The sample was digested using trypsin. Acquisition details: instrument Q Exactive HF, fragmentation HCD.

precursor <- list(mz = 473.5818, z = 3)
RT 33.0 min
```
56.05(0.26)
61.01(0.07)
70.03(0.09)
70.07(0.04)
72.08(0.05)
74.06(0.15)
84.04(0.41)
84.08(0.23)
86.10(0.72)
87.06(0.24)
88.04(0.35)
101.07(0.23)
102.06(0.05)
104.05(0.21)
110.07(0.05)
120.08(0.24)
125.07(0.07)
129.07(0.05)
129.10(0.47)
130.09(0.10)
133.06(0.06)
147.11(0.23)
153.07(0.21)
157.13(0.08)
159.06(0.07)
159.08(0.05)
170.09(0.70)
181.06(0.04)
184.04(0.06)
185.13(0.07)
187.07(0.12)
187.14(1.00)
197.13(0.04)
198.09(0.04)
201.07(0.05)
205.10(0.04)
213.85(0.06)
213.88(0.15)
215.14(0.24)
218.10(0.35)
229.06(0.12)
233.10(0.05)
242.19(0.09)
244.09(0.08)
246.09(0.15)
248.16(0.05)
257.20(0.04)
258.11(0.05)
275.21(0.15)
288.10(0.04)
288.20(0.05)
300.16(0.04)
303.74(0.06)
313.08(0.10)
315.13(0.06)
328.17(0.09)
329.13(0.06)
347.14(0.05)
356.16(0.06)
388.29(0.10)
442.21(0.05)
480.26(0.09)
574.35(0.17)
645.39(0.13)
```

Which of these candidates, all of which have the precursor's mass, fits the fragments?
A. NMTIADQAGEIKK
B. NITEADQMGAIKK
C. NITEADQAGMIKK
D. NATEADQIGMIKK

Candidate A: NMTIADQAGEIKK. How many b and y ions does each candidate match? 9 for A, 4 for B, 4 for C and 4 for D.

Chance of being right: 99%
Ion assignments: [(86.10, "L/I immonium"), (129.10, "y1-H2O"), (84.04, "E-H2O immonium"), (88.04, "D immonium"), (218.10, "a2"), (87.06, "a1"), (101.07, "Q immonium"), (147.11, "y1"), (84.08, "K-NH3 immonium"), (104.05, "M immonium"), (574.35, "y5"), (74.06, "y1^2"), (246.09, "b2"), (275.21, "y2"), (645.39, "y6"), (229.06, "b2-NH3"), (130.09, "y1-NH3"), (388.29, "y3"), (480.26, "y9^2"), (329.13, "b3-H2O"), (315.13, "internal ADQ"), (347.14, "b3"), (258.11, "internal AGE"), (102.06, "E immonium"), (442.21, "b4-H2O"), (257.20, "y2-H2O"), (300.16, "internal IAD")]